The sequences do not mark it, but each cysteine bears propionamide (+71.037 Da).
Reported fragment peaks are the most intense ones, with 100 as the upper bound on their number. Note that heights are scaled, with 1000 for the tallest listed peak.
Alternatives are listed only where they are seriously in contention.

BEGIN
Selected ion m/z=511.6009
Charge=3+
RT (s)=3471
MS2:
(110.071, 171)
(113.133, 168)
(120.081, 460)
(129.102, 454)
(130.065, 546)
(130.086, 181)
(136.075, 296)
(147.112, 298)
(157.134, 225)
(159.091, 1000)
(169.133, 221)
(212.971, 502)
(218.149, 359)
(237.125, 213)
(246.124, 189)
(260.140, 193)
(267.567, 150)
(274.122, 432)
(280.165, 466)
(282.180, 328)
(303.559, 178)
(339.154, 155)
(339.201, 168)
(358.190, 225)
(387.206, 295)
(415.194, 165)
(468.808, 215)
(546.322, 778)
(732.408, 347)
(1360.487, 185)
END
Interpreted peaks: 147.112 -> y1+ +K; 218.149 -> y2+ +A; 546.322 -> y6+; 732.408 -> y7+ +W; 274.122 -> b2+ +VC; 387.206 -> b3+ +I; 129.102 -> y1-H2O+; 130.086 -> y1-NH3+; 358.190 -> y7-NH3++; 246.124 -> a2+; 159.091 -> imm W
Putative IDs:
1) VCIVGSGNWGSAIAK: fairly high, 90%
Modified residues: only the fixed ones; Formula: C67H109N19O20S; Calculated mass: 1531.7817 Da; Precursor error: -0.5 ppm; Intensity explained: 48%; Cleavages seen: 6 of 14; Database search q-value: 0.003; Taxon: Bos taurus; Residues whose order the peaks leave open: V1-C2, V4-N8, G10-I13

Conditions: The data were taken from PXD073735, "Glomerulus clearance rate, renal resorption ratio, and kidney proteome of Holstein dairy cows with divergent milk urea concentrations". The sample derives from Bos taurus. Conditions of this sample: strain: German Holstein; material: kidney cortex and medulla; medium: total mixed ration, 15% crude protein. The peptides come from proteins digested with trypsin. Note that the instrument was Q Exactive HF.